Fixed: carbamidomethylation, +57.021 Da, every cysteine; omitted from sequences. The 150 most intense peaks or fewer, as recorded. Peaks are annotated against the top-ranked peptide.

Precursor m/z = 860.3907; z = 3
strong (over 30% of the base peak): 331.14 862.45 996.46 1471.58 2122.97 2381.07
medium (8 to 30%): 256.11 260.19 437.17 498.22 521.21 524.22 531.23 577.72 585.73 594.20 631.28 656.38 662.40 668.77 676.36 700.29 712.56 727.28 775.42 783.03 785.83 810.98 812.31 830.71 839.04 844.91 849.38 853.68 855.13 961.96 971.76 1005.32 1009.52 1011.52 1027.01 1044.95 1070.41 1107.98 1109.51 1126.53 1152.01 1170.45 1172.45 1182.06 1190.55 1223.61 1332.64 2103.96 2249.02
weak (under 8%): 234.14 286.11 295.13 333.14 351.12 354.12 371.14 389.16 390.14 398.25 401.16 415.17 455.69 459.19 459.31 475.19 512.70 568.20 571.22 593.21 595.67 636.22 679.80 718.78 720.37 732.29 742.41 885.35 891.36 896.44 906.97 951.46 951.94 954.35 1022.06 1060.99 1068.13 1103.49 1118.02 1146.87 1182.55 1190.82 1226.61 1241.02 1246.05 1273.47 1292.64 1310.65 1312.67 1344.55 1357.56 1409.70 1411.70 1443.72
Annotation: 260.19 y(2) +IK; 775.42 y(7); 862.45 y(8) +S; 1009.52 y(9) +F; 1223.61 y(11) +DV; 1310.65 y(12) +S; 1409.70 y(13) +V; 844.91 y(15)^2 +QE(+21.98); 996.46 y(18)^2 +AMT; 1060.99 y(19)^2 +E; 2249.02 y(20) +Q; 1190.55 y(21)^2 +M; 331.14 b(3) +AQM; 891.36 b(8); 1170.45 b(10) +QE(+21.98); 1471.58 b(13) +VSD; 1292.64 y(12)-H2O; 951.94 y(17)-H2O^2; 2103.96 y(19)-NH3; 1246.05 y(22)-NH3^2; 571.22 b(5)-NH3
Match: AQMQEAMTQEVSDVFSDTTTPIK and a sodium ion in place of a proton (+21.982 Da), position not fixed by the fragments [90%]
Protein match: Vinculin (Vcl, Q64727)
Protein positions: 585-607
Measured neutral mass: 2578.150 Da

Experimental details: Source organism: Mus musculus. Protease for the digest: trypsin. Spectrometer: timsTOF Pro. Fragment peaks have been charge-reduced to 1+ wherever their charge could be determined.